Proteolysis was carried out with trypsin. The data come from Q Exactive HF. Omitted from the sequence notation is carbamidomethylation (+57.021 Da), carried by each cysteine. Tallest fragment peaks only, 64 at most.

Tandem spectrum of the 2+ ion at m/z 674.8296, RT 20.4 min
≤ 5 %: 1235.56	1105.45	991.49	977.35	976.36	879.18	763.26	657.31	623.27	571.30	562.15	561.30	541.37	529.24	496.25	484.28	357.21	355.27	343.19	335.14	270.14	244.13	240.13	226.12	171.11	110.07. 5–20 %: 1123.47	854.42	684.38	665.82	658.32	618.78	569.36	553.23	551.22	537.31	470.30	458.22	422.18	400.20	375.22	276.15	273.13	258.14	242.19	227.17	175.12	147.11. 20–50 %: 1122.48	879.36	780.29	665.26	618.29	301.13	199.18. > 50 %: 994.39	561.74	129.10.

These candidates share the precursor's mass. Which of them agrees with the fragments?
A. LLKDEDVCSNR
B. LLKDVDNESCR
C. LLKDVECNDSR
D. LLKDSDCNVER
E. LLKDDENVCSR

B. The matched b and y ions number 10 for A, 17 for B, 12 for C, 10 for D and 11 for E.

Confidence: 0.99
Ion assignments: y1 175.12, a2 199.18, b2 227.17, internal-LK 242.19, internal-KD 244.13, y2 335.14, internal-KDV 343.19, b3 355.27, internal-LKD 357.21, y3 422.18, b4 470.30, a5 541.37, y4 551.22, y9-NH3++ 553.23, y9++ 561.74, b5 569.36, y10++ 618.29, y5 665.26, prec-H2O++ 665.82, b6 684.38, y6-NH3 763.26, y6 780.29, y7 879.36, y8-NH3 977.35, y8 994.39, y9-NH3 1105.45, y9 1122.48, y10 1235.56